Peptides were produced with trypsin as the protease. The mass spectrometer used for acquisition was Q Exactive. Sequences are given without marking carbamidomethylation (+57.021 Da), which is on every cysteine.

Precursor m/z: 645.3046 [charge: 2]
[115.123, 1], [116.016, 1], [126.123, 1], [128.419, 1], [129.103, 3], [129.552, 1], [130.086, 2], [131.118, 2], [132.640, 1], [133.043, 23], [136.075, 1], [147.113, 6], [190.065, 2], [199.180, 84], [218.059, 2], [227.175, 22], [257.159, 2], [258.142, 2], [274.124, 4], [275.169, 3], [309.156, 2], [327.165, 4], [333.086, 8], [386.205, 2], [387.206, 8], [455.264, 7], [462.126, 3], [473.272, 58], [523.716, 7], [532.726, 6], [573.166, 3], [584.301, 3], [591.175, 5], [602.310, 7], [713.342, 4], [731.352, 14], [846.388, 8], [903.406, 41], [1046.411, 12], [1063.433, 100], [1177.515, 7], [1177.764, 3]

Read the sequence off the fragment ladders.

Taking the precursor at m/z 645.3046 with its charge of 2+, we get a neutral mass of 1288.595 Da.

From a start of water plus a proton (19.018), the y ions read from the C-terminal end:
y1 147.113: +128.095 = K
y2 275.169: +128.056 = Q
y4 473.272: +198.103 = a gap that could be P + T
y5 602.310: +129.038 = E
y6 731.352: +129.042 = E
y7 846.388: +115.036 = D
y8 903.406: +57.018 = G
y9 1063.433: +160.027 = C(+57.02)
Mass difference, last y ion to MH+: 226.17 = maybe L/I + L/I

b series, reading in from the N-terminus, initial value a proton (1.007):
b2 227.175: +226.168 = maybe L/I + L/I
b3 387.206: +160.031 = C(+57.02)

Combined: [gap 226.168]CGDEE[gap 198.103]QK. These steps give only the mass of each gap.

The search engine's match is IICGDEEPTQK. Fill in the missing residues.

226.168 Da is II, whose residues add up to 226.168.
198.103 Da is PT, whose residues add up to 198.100.
The peptide's calculated mass is 1288.597 Da.

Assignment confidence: 99%
Assignments:
  147.11 y1+ +K
  275.17 y2+ +Q
  473.27 y4+ +PT
  602.31 y5+ +E
  731.35 y6+ +E
  846.39 y7+ +D
  903.41 y8+ +G
  1063.43 y9+ +C
  227.18 b2+ +II
  387.21 b3+ +C
  129.10 y1-H2O+
  130.09 y1-NH3+
  257.16 y2-H2O+
  258.14 y2-NH3+
  455.26 y4-H2O+
  584.30 y5-H2O+
  713.34 y6-H2O+
  1046.41 y9-NH3+
  199.18 a2+
  190.07 int. CG-CO
  218.06 int. CG
  274.12 int. IC
  309.16 int. PTQ-H2O
  327.17 int. PTQ
  333.09 int. CGD
  462.13 int. CGDE
  133.04 immonium C(cam)